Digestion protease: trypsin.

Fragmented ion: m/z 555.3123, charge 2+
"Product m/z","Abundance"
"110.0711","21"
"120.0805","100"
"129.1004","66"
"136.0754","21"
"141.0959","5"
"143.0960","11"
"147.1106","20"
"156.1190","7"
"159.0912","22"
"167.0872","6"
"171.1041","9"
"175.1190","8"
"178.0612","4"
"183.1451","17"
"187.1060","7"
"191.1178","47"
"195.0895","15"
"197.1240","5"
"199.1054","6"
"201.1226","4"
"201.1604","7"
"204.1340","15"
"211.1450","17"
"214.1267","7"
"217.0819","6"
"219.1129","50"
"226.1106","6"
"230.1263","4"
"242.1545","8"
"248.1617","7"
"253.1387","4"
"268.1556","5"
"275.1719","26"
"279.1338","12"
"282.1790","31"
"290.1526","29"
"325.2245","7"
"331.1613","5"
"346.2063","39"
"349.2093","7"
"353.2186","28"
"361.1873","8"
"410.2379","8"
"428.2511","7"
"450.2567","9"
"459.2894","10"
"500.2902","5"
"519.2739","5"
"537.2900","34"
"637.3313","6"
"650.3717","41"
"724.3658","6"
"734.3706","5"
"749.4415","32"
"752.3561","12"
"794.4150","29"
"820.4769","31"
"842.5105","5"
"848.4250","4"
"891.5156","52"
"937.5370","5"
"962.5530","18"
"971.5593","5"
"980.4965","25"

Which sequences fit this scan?
FAAAVLSTTTK
Match confidence: 0.99
Close rivals: none

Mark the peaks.
immonium F	120.0805
y1	147.1106
a2	191.1178
internal-LS	201.1226
b2	219.1129
y2	248.1617
b3	290.1526
y3	349.2093
b4	361.1873
y4	450.2567
y5-H2O	519.2739
y5	537.2900
y6	650.3717
y7	749.4415
y8	820.4769
y9	891.5156
y10	962.5530

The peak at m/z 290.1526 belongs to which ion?
At m/z 290.1526: b3, corresponding to the first 3 residues (FAA), charge 1+.

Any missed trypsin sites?
None.

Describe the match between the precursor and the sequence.
The m/z should be 555.3137 in theory, so the error is -2.5 ppm.

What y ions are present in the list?
y1, y2, y3, y4, y5, y6, y7, y8, y9 and y10.